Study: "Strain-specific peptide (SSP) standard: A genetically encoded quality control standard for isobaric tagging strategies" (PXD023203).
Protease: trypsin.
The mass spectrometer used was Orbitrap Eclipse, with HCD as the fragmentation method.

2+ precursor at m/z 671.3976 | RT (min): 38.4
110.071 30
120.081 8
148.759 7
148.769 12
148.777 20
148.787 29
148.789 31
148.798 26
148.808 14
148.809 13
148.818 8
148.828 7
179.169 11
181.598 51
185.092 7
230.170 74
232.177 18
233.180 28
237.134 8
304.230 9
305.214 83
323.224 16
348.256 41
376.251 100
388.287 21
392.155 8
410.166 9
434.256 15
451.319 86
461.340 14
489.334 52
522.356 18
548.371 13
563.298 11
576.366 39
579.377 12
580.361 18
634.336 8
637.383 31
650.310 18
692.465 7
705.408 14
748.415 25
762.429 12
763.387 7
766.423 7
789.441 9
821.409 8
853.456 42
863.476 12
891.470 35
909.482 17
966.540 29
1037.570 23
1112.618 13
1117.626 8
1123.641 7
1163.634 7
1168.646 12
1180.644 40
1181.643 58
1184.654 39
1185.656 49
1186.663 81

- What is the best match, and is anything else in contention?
  #1 (tmtpro)-ALST(fo)GEK(tmtpro) - probable, 90%

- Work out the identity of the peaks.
  451.319 is y1; 580.361 is y2; 637.383 is y3; 766.423 is y4; 853.456 is y5; 966.540 is y6; 376.251 is b1; 489.334 is b2; 576.366 is b3; 705.408 is b4; 762.429 is b5; 891.470 is b6; 748.415 is y4-H2O; 348.256 is a1; 461.340 is a2; 548.371 is a3; 863.476 is a6; 305.214 is whole tag

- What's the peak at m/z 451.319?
  m/z 451.319 is due to y1, that is, the last residue (K), charge 1+.

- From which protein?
  Peptidyl-prolyl cis-trans isomerase A (Ppia, P17742), residues 38 to 44.